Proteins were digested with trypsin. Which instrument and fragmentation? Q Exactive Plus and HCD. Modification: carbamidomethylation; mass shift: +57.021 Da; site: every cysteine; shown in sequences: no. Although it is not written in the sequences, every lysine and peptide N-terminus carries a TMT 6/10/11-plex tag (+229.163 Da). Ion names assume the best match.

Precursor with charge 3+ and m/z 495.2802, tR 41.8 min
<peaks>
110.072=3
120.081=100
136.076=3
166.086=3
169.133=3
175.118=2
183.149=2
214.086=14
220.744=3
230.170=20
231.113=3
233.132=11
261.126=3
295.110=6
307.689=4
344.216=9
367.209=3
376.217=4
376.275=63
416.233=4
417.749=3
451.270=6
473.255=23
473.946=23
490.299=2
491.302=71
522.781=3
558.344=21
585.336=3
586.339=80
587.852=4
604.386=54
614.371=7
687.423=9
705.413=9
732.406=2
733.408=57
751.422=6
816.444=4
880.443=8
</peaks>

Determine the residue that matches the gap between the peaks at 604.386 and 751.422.
The observed gap, 147.036, agrees with the residue mass of methionine (M) with oxidation, 147.035.

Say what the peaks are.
{"y1+ +K": 376.275, "y2+ +D": 491.302, "y3+ +L": 604.386, "y4+ +M[Oxidation]": 751.422, "y4++": 376.217, "b2+ +GE": 416.233, "b3+ +G": 473.255, "b4+ +L": 586.339, "b5+ +F": 733.408, "b6+ +M[Oxidation]": 880.443, "y4-CH4SO+": 687.423, "y4-CH4SO++": 344.216, "y4-H2O++": 367.209, "b6-CH4SO+": 816.444, "a4+": 558.344, "a5+": 705.413, "prec-CH4SO+++": 473.946, "internal M[Oxidation]L-CO": 233.132, "internal M[Oxidation]L": 261.126, "internal FM[Oxidation]": 295.110, "imm F": 120.081, "tag ion": 230.170}

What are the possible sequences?
1. GEGLFM[Oxidation]LDK [confident]

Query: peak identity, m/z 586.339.
The peak at m/z 586.339 belongs to b4+, i.e. the first 4 residues (GEGL), charge 1+.

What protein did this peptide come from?
Ferritin (DQK91_21465, A0A6P1ZDQ8), residues 148 to 156.

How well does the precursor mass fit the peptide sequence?
Using the theoretical m/z of 495.2792, one obtains an error of +2.0 ppm.